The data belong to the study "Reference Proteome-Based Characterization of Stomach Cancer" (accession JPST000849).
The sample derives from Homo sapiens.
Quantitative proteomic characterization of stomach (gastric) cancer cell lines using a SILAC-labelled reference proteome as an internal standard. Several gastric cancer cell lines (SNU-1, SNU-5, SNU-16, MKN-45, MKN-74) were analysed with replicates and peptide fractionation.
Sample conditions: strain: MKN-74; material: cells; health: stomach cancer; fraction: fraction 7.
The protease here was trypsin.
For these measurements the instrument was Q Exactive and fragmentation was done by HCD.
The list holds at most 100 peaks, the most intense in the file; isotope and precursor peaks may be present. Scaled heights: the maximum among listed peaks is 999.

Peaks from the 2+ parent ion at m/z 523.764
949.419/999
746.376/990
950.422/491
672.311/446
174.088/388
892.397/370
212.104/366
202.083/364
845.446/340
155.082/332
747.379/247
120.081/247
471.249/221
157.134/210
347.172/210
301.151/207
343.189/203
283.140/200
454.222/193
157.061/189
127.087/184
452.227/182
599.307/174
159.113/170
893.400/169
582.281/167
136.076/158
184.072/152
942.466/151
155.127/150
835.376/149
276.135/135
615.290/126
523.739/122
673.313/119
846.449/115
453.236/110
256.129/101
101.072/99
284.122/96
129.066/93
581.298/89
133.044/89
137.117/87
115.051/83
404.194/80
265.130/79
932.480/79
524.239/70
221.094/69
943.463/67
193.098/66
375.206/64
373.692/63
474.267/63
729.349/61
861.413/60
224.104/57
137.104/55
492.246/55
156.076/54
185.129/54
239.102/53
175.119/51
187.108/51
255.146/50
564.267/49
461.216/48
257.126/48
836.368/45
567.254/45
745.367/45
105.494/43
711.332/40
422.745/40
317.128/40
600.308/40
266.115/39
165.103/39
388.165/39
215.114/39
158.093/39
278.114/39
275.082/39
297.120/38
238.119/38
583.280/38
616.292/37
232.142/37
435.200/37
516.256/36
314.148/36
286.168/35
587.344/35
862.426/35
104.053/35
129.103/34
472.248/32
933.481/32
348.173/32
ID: NSVFQQGMK[Label:13C(6)15N(2)] - firm, 99%
Modifications: a heavy SILAC label on K9 | Monoisotopic mass: 1045.5106 Da | Explained intensity: 49% | Bond coverage: 8 of 8 | Neutral mass: 1045.513 Da | Order not shown by the fragments: none
Fragment matches: 101.072 [immonium Q], 104.053 [immonium M], 120.081 [immonium F], 137.117 [y1-H2O], 155.127 [y1], 159.113 [internal SV-CO], 174.088 [a2], 184.072 [b2-H2O], 187.108 [internal SV], 202.083 [b2], 257.126 [internal QQ], 276.135 [internal FQ], 283.140 [b3-H2O], 284.122 [b3-NH3], 286.168 [y2], 301.151 [b3], 314.148 [internal QQG], 317.128 [internal QGM], 343.189 [y3], 373.692 [y6²⁺], 375.206 [internal VFQ], 404.194 [internal FQQ], 453.236 [y4-H2O], 454.222 [y4-NH3], 461.216 [internal FQQG], 471.249 [y4], 472.248 [y4 iso1], 582.281 [y5-NH3], 583.280 [y5-NH3 iso1], 599.307 [y5], 600.308 [y5 iso1], 729.349 [y6-NH3], 746.376 [y6], 747.379 [y6 iso1], 845.446 [y7], 846.449 [y7 iso1], 892.397 [b8], 893.400 [b8 iso1], 932.480 [y8], 933.481 [y8 iso1]